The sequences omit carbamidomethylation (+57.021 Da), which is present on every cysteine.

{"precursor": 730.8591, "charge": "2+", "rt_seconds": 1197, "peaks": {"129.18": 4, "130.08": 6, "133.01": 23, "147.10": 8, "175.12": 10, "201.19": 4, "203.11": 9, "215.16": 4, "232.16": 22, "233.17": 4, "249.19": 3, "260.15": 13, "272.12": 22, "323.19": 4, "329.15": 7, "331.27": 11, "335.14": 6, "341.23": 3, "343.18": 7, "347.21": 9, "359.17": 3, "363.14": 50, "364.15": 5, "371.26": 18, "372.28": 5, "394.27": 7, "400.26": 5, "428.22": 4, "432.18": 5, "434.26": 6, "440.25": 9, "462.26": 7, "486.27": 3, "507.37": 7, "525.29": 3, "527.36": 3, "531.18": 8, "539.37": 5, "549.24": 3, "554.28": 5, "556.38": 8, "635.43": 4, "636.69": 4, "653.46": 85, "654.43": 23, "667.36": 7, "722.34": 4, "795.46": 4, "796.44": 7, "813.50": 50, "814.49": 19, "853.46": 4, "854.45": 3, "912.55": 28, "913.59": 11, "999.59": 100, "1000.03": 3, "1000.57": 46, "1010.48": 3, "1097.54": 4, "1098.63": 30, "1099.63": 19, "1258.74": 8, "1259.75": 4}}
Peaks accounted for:
- y9, 999.59
- y6, 653.46
- y7, 813.50
- b3, 363.14
- y10, 1098.63
- y8, 912.55
- y6 isotope, 654.43
- y7 isotope, 814.49
- y10 isotope, 1099.63
- y2, 260.15
- y3, 331.27
- y8 isotope, 913.59
- a2, 175.12
- b2, 203.11
- y1, 147.10
- b5-H2O, 531.18
- y5, 556.38
- y11, 1258.74
- y7-NH3, 796.44
- b4, 462.26
- a4, 434.26
- y1-NH3, 130.08
- a3, 335.14
- b3 isotope, 364.15
- y5-NH3, 539.37
- y7-H2O, 795.46
- y1-H2O, 129.18
- y11 isotope, 1259.75
- y6-H2O, 635.43
- b5, 549.24
Leading candidate: MACVSVCPPQAIK, very strong
Modified residues: only the fixed ones
Calculated monoisotopic mass: 1459.6986 Da
Mass error: +3.5 ppm
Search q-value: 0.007
From protein: 4Fe-4S ferredoxin iron-sulfur binding domain protein (Nmar_0238, A9A306)
Location: 135-147
Taxon: Nitrosopumilus maritimus
Observed mass: 1459.704 Da
Termini: one end was not made by the enzyme
Residues whose order the peaks leave open: M1-A2, P9-Q10

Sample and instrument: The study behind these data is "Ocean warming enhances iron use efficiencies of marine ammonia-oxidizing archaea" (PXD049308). Source species: Nitrosopumilus maritimus SCM1. Conditions of this sample: strain: SCM1; material: whole cells; medium: trace metal clean medium with 1 mM ammonia. Peptides were produced with trypsin as the protease. Measured on Orbitrap Fusion. Fragments were measured at unit resolution, so match them within 0.5 m/z.